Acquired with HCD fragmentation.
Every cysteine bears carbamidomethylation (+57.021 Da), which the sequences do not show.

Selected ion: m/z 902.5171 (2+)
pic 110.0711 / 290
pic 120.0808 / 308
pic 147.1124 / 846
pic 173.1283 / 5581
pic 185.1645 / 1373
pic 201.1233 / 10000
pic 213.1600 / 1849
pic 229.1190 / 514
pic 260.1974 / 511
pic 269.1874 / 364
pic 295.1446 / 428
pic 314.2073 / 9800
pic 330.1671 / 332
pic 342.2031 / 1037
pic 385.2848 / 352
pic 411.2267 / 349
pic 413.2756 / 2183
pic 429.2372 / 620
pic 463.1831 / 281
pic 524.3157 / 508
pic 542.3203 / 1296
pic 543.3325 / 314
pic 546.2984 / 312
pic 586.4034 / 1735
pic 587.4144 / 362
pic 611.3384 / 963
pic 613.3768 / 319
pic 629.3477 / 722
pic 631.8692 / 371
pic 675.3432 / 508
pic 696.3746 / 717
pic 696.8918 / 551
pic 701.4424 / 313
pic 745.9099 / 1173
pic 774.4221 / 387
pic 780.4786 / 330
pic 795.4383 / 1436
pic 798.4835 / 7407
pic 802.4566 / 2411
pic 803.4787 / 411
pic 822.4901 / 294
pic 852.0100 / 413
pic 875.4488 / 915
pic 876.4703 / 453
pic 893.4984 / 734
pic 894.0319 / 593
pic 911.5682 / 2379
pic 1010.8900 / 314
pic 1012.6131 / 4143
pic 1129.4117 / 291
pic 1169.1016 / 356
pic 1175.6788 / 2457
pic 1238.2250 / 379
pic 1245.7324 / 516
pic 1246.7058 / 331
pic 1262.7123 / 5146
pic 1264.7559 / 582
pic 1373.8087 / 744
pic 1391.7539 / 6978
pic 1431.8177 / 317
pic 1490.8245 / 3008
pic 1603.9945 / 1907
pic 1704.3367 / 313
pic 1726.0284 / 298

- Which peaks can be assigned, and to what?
  y_1 +K 147.1124
y_2 +I 260.1974
y_5 +GRI 586.4034
y_7 +PD 798.4835
y_8 +L 911.5682
y_9 +T 1012.6131
y_10 +Y 1175.6788
y_11 +S 1262.7123
y_12 +E 1391.7539
y_12^2 696.3746
y_13 +V 1490.8245
y_13^2 745.9099
y_14^2 +L 802.4566
b_2 +TV 201.1233
b_3 +L 314.2073
b_4 +V 413.2756
b_5 +E 542.3203
b_6 +S 629.3477
y_7-H2O 780.4786
b_6-H2O 611.3384
b_8-H2O 875.4488
a_2 173.1283
internal VL-CO 185.1645
internal VL 213.1600
internal VE 229.1190
internal LVE 342.2031
internal LVES 429.2372

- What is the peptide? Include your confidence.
  TVLVESYTLPDGRIIK, probability 99%

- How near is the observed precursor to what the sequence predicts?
  That is an error of +3.0 ppm, since the calculated m/z is 902.5144.

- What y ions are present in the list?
  y1, y2, y5, y7, y8, y9, y10, y11, y12, y13 and y14.